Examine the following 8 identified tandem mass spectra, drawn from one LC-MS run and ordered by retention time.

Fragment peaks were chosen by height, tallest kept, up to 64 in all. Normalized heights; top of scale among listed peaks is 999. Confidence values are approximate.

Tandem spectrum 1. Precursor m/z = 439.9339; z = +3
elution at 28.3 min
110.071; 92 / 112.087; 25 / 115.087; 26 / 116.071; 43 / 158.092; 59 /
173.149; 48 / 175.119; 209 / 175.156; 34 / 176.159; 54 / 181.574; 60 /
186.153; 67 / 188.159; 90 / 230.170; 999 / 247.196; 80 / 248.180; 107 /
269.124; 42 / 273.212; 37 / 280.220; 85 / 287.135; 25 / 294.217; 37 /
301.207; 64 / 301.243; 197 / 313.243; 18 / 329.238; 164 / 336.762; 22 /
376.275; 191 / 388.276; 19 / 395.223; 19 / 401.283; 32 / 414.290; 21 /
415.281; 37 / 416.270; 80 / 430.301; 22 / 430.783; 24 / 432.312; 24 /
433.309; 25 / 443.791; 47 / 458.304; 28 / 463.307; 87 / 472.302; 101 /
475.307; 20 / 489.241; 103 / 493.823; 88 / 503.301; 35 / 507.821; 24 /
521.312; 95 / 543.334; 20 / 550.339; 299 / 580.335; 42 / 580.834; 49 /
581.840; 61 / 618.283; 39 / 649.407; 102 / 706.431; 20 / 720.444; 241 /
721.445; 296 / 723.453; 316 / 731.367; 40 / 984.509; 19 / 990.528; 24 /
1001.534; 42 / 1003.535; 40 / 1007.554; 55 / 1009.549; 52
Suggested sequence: [+229.1629]-K[+229.1629]LEGGAER
Est. probability: 90%
Formula: C51[13C]8H102N14[15N]2O17; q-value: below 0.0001; Protein match: H1.10 linker histone (H1f10, A0A991ENW0)
Assigned peaks: 112.09 imm. R-NH3, 158.09 y1-NH3+, 175.12 y1+, 230.17 tag ion, 287.14 y2-NH3+, 294.22 b1++, 415.28 b3++, 443.79 b4++, 472.30 b5++, 489.24 y5+, 507.82 b6++, 618.28 y6+, 731.37 y7+

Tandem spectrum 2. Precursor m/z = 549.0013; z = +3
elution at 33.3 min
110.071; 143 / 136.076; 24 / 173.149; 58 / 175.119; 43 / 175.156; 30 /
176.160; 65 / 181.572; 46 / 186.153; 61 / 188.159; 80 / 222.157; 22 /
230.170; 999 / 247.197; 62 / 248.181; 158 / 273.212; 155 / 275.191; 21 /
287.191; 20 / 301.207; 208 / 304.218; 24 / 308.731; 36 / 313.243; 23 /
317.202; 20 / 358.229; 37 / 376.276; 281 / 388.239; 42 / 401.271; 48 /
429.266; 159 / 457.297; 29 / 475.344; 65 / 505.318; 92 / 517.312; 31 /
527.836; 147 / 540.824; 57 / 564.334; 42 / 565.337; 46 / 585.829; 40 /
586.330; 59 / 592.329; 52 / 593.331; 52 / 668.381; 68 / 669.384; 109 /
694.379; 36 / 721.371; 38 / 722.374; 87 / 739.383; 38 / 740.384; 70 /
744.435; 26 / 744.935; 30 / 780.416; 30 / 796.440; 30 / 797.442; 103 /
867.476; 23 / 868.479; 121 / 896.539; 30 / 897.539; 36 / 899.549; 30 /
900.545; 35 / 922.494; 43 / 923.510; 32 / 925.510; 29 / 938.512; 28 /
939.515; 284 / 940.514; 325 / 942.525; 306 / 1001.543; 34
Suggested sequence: [+229.1629]-GK[+229.1629]PAENDVK[+229.1629]
Est. probability: 90%
Formula: C64[13C]12H128N15[15N]3O21; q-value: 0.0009; Protein match: Ubiquitin-like domain-containing CTD phosphatase 1 (Ublcp1, Q8BGR9)
Assigned peaks: 230.17 tag ion, 287.19 b1+, 376.28 y1+, 475.34 y2+, 585.83 b7++, 1001.54 y7+

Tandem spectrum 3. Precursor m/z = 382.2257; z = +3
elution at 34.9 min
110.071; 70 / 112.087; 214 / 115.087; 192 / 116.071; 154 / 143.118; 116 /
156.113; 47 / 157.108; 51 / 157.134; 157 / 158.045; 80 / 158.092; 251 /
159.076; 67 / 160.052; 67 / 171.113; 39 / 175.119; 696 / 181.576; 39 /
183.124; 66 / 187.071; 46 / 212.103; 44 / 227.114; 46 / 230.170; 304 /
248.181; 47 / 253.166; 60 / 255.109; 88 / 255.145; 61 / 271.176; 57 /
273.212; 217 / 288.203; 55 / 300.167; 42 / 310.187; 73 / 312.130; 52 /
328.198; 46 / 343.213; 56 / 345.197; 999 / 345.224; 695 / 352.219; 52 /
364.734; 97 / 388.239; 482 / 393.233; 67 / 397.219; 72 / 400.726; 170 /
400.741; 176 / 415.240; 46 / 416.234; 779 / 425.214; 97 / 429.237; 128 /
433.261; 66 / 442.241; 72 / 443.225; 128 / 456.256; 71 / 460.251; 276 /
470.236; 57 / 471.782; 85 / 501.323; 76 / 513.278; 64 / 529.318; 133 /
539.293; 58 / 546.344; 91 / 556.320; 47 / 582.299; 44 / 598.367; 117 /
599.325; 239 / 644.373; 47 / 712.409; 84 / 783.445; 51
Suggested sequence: [+229.1629]-DAIRDGLR
Est. probability: 85%
Lower-ranked matches: [+229.1629]-DALRDGLR, 10%
Formula: C45[13C]4H86N15[15N]O15; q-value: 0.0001
Assigned peaks (first sequence): 112.09 imm. R-NH3, 143.12 int GL-CO, 157.11 y1-H2O+, 158.09 y1-NH3+, 171.11 int GL, 175.12 y1+, 230.17 tag ion, 271.18 y2-NH3+, 288.20 y2+, 300.17 y5-NH3++, 328.20 y3-NH3+, 343.21 b4++, 345.20 b1+, 345.22 y3+, 388.24 a2+, 400.73 b5++, 400.74 y7++, 416.23 b2+, 429.24 b6++, 442.24 y4-H2O+, 443.23 y4-NH3+, 456.26 int AIRD, 460.25 y4+, 501.32 a3+, 529.32 b3+, 599.33 y5-NH3+, 712.41 y6-NH3+, 783.45 y7-NH3+

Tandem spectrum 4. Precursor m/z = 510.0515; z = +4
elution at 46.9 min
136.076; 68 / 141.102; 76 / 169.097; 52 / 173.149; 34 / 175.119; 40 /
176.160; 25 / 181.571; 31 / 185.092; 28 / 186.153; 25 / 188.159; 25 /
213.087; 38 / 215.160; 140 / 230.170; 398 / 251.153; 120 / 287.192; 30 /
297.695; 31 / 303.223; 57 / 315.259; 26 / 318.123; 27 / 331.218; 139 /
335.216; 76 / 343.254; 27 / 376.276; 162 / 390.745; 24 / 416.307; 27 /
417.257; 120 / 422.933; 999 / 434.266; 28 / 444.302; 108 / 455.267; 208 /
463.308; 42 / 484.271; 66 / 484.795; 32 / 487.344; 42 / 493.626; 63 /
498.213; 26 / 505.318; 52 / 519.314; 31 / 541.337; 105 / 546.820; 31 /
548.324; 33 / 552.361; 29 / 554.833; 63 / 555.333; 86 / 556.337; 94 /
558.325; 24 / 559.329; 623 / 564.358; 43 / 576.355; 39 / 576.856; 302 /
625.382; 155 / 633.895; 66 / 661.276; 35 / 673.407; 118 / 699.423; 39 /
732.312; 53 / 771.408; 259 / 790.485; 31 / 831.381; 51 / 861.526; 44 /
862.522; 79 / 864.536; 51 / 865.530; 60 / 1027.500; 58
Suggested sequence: [+229.1629]-TLDPDPAIRRPAEK[+229.1629]
Est. probability: 99%
Formula: C84[13C]8H155N23[15N]2O26; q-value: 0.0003; Protein match: Exportin-2 (Cse1l, Q9ERK4)
Assigned peaks: 141.10 int PA-CO, 169.10 int PA, 185.09 int DP-CO, 213.09 int DP, 230.17 tag ion, 303.22 a1+, 331.22 b1+, 376.28 y1+, 416.31 a2+, 422.93 y9+++, 444.30 b2+, 484.80 y6-NH3++, 493.63 y11+++, 505.32 y2+, 541.34 y7-NH3++, 559.33 b3+, 576.36 y3+, 576.86 y8-NH3++, 625.38 y9-NH3++, 633.90 y9++, 673.41 y4+, 771.41 b5+

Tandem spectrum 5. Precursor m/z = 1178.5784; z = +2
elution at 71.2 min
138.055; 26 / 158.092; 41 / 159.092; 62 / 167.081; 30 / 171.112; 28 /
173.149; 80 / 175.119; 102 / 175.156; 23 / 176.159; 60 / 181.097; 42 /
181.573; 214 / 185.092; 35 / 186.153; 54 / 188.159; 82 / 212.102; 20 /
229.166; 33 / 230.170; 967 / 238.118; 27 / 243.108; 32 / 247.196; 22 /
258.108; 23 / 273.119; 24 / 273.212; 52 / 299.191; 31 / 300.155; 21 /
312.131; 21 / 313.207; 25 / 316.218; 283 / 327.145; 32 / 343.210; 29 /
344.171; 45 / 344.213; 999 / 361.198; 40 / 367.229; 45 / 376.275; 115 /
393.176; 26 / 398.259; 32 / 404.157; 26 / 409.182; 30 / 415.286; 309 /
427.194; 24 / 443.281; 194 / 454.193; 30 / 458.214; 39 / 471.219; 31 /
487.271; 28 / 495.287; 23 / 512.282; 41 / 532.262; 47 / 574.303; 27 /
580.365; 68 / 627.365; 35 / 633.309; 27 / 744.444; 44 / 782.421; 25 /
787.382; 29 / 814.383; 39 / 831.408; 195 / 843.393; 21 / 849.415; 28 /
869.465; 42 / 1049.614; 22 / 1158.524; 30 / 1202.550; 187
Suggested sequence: [+229.1629]-NVPSAGGGIGDGGQEPTTGNWR
Est. probability: 90%
Formula: C96[13C]4H155N30[15N]O35; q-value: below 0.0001; Protein match: Dynamin-1-like protein (Dnm1l, Q8K1M6)
Assigned peaks: 158.09 y1-NH3+, 159.09 imm. W, 167.08 int PS-H2O, 171.11 int GI, 175.12 y1+, 185.09 int PS, 230.17 tag ion, 243.11 int GGQ, 258.11 int QE, 273.12 int TGN, 300.16 int PTT, 316.22 a1+, 344.17 y2-NH3+, 344.21 b1+, 361.20 y2+, 415.29 a2+, 427.19 int PSAGGG, 443.28 b2+, 458.21 y3-NH3+, 471.22 int PTTGN, 532.26 y4+, 627.37 b4+, 633.31 y5+, 814.38 y7-NH3+, 831.41 y7+, 869.47 b8+, 1202.55 y11+

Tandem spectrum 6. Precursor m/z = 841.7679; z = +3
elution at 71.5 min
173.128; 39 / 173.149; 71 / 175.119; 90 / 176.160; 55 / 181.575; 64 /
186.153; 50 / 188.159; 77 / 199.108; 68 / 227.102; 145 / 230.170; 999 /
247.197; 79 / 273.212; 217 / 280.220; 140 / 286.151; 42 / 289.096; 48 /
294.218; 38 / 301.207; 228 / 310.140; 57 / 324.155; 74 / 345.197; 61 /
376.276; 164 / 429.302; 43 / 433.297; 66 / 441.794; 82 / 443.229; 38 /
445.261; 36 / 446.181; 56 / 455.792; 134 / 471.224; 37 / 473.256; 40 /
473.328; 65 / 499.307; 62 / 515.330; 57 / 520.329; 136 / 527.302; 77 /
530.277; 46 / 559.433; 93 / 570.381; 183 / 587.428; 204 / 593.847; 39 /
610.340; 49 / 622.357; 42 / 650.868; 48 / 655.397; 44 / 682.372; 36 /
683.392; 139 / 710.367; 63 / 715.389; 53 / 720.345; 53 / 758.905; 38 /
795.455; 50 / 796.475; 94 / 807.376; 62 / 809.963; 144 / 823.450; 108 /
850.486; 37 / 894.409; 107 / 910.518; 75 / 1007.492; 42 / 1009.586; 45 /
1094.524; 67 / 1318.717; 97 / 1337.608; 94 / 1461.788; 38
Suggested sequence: [+229.1629]-K[+229.1629]PPEFEGGESLSSGSLC[+57.0215]QR
Est. probability: 99%
Formula: C102[13C]8H177N27[15N]2O36S; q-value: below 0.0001; Protein match: Serine/threonine-protein kinase MARK1 (Mark1, Q8VHJ5)
Assigned peaks: 175.12 y1+, 230.17 tag ion, 286.15 y2-NH3+, 294.22 b1++, 324.16 int PPE, 446.18 y3-NH3+, 455.79 b4++, 471.22 int PPEF, 559.43 a1+, 587.43 b1+, 593.85 b6++, 622.36 b7++, 650.87 b8++, 715.39 b9++, 720.35 y6+, 758.91 b10++, 807.38 y7+, 894.41 y8+, 1007.49 y9+, 1094.52 y10+, 1337.61 y13+

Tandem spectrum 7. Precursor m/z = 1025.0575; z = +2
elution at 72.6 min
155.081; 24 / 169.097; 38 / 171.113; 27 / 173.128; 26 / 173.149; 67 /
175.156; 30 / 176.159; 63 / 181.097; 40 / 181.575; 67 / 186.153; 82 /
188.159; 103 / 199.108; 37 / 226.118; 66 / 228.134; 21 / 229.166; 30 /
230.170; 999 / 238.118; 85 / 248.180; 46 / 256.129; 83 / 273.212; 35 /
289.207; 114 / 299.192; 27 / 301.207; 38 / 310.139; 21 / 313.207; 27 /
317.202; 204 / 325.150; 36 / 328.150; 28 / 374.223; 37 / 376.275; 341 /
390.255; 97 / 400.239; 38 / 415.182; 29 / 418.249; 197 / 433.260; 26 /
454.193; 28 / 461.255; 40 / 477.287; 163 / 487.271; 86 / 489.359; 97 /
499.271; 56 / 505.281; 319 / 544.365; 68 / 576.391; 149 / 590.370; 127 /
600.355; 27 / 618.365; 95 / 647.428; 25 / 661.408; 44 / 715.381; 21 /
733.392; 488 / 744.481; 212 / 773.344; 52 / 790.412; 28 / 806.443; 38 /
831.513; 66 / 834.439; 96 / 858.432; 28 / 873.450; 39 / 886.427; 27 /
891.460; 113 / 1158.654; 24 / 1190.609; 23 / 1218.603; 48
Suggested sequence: [+229.1629]-STSIDTGPTESPASLK[+229.1629]
Est. probability: 99%
Formula: C82[13C]8H151N19[15N]2O32; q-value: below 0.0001; Protein match: Intersectin-1 (Itsn1, Q9Z0R4)
Assigned peaks: 155.08 int GP, 169.10 int PA, 171.11 int PT-CO, 181.10 int PT-H2O, 199.11 int PT, 230.17 tag ion, 238.12 int TGP-H2O, 256.13 int TGP, 289.21 a1+, 310.14 int PTE-H2O, 317.20 b1+, 328.15 int PTE, 376.28 y1+, 390.26 a2+, 400.24 b2-H2O+, 415.18 int PTES, 418.25 b2+, 477.29 a3+, 487.27 b3-H2O+, 489.36 y2+, 505.28 b3+, 576.39 y3+, 590.37 a4+, 600.36 b4-H2O+, 618.37 b4+, 647.43 y4+, 715.38 b5-H2O+, 733.39 b5+, 744.48 y5+, 806.44 a6+, 831.51 y6+, 834.44 b6+, 873.45 b7-H2O+, 891.46 b7+, 1158.65 y9+, 1190.61 a10+, 1218.60 b10+

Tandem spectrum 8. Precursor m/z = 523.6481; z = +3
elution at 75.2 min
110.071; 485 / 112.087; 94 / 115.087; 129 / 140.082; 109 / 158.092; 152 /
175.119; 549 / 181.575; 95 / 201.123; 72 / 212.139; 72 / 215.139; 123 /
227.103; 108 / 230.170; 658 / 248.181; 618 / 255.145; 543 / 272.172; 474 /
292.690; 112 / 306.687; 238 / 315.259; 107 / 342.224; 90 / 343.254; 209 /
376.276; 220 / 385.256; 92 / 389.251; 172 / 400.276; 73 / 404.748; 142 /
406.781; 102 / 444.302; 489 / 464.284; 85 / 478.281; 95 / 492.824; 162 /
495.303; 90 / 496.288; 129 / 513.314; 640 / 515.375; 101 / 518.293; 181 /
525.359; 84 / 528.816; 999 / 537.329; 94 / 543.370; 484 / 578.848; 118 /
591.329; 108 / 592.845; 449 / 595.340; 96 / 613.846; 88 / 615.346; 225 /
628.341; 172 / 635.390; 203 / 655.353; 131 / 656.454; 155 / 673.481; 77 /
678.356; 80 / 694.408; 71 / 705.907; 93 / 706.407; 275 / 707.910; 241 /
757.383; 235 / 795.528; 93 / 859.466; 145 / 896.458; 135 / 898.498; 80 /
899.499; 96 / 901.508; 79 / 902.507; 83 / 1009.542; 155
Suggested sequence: [+229.1629]-LTVLREDQIPR
Est. probability: 99%
Formula: C66[13C]4H122N19[15N]O20; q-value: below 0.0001; Protein match: Receptor-type tyrosine-protein phosphatase delta (Ptprd, Q64487)
Assigned peaks: 112.09 imm. R-NH3, 158.09 y1-NH3+, 175.12 y1+, 201.12 int TV, 230.17 tag ion, 255.15 y2-NH3+, 272.17 y2+, 315.26 a1+, 343.25 b1+, 385.26 y3+, 406.78 b5++, 444.30 b2+, 495.30 y4-H2O+, 496.29 y4-NH3+, 513.31 y4+, 515.38 a3+, 525.36 b3-H2O+, 528.82 b7++, 543.37 b3+, 592.85 b8++, 613.85 y10++, 628.34 y5+, 656.45 b4+, 757.38 y6+, 795.53 b5-NH3+, 896.46 y7-NH3+, 1009.54 y8-NH3+

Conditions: The sample under study is from Mus musculus. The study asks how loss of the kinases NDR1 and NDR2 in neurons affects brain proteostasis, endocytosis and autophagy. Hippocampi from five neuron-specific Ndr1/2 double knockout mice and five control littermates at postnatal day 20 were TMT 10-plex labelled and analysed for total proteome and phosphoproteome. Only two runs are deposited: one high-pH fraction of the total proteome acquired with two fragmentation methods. Recorded for this sample: strain: C57BL/6J background; material: hippocampus; time: postnatal day 20; extract: total proteome (phospho-enrichment flow-through), high-pH reversed-phase fraction; tmt mix: 5 control and 5 Ndr1/2 double knockout hippocampi; fraction: high-pH fraction 4. Digestion of the proteins employed trypsin. Acquisition: HCD on Orbitrap Eclipse.